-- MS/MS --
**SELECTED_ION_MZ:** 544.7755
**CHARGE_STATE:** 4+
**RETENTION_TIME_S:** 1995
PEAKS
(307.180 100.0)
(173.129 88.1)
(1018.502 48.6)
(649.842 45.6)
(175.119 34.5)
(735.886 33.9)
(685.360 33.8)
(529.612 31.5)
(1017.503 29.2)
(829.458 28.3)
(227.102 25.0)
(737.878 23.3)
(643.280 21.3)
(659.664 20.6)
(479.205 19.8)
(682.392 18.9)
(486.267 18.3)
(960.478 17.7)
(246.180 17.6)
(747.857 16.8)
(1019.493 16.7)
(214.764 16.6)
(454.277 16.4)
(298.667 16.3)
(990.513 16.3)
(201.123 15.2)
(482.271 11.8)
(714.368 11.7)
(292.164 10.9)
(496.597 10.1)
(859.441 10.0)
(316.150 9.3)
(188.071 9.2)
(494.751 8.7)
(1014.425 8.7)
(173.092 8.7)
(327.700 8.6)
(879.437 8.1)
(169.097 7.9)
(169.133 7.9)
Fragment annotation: 246.180: y2, 960.478: y9, 747.857: y14^2, 494.751: y18^4, 201.123: b2, 486.267: b4, 292.164: b5^2, 682.392: b6, 173.129: a2, 482.271: int. ERPV
Sequences that fit:
- SIERPVPENGHMGPAQTEVK: very likely
PTMs: none; Molecular formula: C92H150N28O31S; Calculated monoisotopic mass: 2175.0743 Da; Precursor error: -0.6 ppm; Explained intensity: 25%; Backbone bonds with an ion: 6 of 19; From protein: BTB/POZ domain-containing protein KCTD3 (Kctd3, Q8BFX3); Precursor neutral mass: 2175.073 Da; Residues whose order the peaks leave open: S1-I2, E3-R4, P7-H11, M12-E18, V19-K20

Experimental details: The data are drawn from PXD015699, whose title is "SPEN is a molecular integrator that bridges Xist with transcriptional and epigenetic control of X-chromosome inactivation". Derived from Mus musculus. The sample: material: nuclear extract; extract: GFP-trap immunoprecipitate. Enzyme used for proteolysis: trypsin. The spectra come from Q Exactive HF-X, and fragmentation was by HCD.